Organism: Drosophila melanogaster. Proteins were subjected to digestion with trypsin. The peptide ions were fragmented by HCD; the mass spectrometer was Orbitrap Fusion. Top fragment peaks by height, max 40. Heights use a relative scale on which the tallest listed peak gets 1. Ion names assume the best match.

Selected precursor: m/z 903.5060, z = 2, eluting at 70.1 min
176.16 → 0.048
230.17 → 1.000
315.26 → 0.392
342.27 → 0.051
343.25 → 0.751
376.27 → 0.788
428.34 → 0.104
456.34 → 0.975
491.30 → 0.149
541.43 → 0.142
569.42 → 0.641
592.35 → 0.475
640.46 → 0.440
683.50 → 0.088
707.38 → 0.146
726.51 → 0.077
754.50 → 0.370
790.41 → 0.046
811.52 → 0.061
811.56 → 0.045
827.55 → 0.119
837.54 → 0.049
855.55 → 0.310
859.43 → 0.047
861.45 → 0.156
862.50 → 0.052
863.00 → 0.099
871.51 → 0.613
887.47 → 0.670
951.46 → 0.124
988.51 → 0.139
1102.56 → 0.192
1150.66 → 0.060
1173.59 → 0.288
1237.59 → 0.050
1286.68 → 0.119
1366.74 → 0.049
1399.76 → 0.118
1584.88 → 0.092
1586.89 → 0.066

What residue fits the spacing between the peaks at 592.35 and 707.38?
The observed gap, 115.03, agrees with the residue mass of aspartate (D), 115.03.

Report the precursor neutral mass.
The expression (m/z − 1.00728) × 2 evaluates to 1804.997 Da.

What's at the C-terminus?
K (lysine).

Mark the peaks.
376.27 y1; 491.30 y2; 592.35 y3; 707.38 y4; 951.46 y6; 1237.59 y9; 343.25 b1; 456.34 b2; 569.42 b3; 640.46 b4; 754.50 b5; 855.55 b6; 790.41 y5-CH4SO; 887.47 y6-CH4SO; 988.51 y7-CH4SO; 1102.56 y8-CH4SO; 1173.59 y9-CH4SO; 1286.68 y10-CH4SO; 1399.76 y11-CH4SO; 837.54 b6-H2O; 1150.66 b9-CH4SO; 1366.74 b11-CH4SO; 315.26 a1; 428.34 a2; 541.43 a3; 726.51 a5; 827.55 a6; 871.51 p-CH4SO²⁺; 230.17 tag ion

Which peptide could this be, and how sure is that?
1) (+229.16)-ILIANTPM(+15.99)DTDK(+229.16), probability 99%

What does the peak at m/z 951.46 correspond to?
m/z 951.46, ion y6, the last 6 residues (PMDTDK), charge 1+.

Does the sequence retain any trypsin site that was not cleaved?
Missed sites: 0.